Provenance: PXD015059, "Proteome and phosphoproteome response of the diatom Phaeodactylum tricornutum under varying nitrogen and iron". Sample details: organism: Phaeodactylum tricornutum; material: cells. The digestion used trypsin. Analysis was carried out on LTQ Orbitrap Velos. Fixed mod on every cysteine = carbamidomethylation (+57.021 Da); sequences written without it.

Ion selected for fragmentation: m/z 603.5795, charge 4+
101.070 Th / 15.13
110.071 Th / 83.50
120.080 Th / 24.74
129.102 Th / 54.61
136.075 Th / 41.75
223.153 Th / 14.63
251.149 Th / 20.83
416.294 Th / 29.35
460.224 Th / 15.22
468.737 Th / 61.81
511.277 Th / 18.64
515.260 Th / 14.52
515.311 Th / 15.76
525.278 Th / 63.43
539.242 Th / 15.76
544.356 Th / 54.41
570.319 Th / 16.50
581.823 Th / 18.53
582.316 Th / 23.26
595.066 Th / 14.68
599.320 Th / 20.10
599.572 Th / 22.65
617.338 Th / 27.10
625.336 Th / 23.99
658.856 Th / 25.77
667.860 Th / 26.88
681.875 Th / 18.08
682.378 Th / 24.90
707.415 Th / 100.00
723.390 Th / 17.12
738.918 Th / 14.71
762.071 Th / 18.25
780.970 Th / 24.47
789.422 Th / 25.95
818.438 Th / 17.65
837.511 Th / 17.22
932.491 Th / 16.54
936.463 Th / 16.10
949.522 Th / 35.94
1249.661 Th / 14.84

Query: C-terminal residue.
Residue: lysine (K).

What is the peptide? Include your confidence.
KDGTHFLHILATQNQYQLRK [confident, 99%]

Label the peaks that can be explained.
y5 (707.415), immonium H (110.071), b9²⁺ (525.278), b8²⁺ (468.737), y1-H2O (129.102), y4 (544.356), immonium Y (136.075), y7 (949.522), y3 (416.294), b11²⁺ (617.338), b12²⁺ (667.860), b12-H2O²⁺ (658.856), y11²⁺ iso1 (682.378), immonium F (120.080), y10²⁺ (625.336), prec-NH3⁴⁺ iso1 (599.572), int. LH (251.149), prec-NH3⁴⁺ (599.320), b10²⁺ (581.823), y11²⁺ (681.875), y6-NH3 (818.438), y18³⁺ (723.390), y7-NH3 (932.491), b8 (936.463), b8-NH3²⁺ (460.224), immonium Q (101.070), y10 (1249.661), int. LH-CO (223.153)

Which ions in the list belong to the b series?
b8, b9, b10, b11 and b12.

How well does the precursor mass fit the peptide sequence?
theoretical_mz=603.5790; error=+0.8 ppm.